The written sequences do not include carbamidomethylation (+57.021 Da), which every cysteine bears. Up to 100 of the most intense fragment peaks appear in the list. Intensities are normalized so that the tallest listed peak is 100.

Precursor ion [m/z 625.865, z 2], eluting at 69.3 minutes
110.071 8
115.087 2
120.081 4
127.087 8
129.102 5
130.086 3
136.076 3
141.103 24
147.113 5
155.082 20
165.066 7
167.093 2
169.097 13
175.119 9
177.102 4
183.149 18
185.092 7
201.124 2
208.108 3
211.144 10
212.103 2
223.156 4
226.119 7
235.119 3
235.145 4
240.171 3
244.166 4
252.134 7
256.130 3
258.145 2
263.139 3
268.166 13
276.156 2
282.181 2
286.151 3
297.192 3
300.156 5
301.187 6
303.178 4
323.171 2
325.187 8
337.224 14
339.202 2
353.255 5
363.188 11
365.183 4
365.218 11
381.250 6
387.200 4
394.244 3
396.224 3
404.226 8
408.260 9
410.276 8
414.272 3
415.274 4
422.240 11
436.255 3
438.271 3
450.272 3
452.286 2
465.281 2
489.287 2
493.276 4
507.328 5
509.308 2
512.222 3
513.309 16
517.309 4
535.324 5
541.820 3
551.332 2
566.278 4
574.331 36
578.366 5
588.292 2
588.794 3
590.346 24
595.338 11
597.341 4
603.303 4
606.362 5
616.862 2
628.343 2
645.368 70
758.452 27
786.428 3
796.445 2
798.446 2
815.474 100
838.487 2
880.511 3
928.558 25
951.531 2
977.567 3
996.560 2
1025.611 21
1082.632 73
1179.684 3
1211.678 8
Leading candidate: APGPLGIAGITGAR (confidence 99%)
Modifications: none; Formula: C55H95N17O16; Theoretical neutral mass: 1249.7143 Da; Share of listed intensity explained: 74%; Taxon: Homo sapiens
Identified fragments: int. PG-CO = 127.087, a2 = 141.103, int. PG = 155.082, b2 = 169.097, y1 = 175.119, int. PL-CO = 183.149, b3-H2O = 208.108, int. PL = 211.144, b3 = 226.119, int. PGP = 252.134, int. GPL = 268.166, y3-NH3 = 286.151, y3 = 303.178, b4 = 323.171, int. GPLG = 325.187, int. PGPL = 365.218, int. PLGI = 381.250, y4-NH3 = 387.200, y4 = 404.226, a5 = 408.260, int. PGPLG = 422.240, b5 = 436.255, int. PLGIA = 452.286, a6 = 465.281, b6 = 493.276, int. PLGIAG = 509.308, y11++ = 513.309, y5 = 517.309, int. PGPLGI = 535.324, y12++ = 541.820, y6 = 574.331, a7 = 578.366, y13++ = 590.346, b7 = 606.362, parent-H2O++ = 616.862, y7-NH3 = 628.343, y7 = 645.368, y8 = 758.452, y9-NH3 = 798.446, y9 = 815.474, y10 = 928.558, y11 = 1025.611, y12 = 1082.632, y13 = 1179.684

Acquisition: Organism of origin: Homo sapiens. Fragmentation | HCD.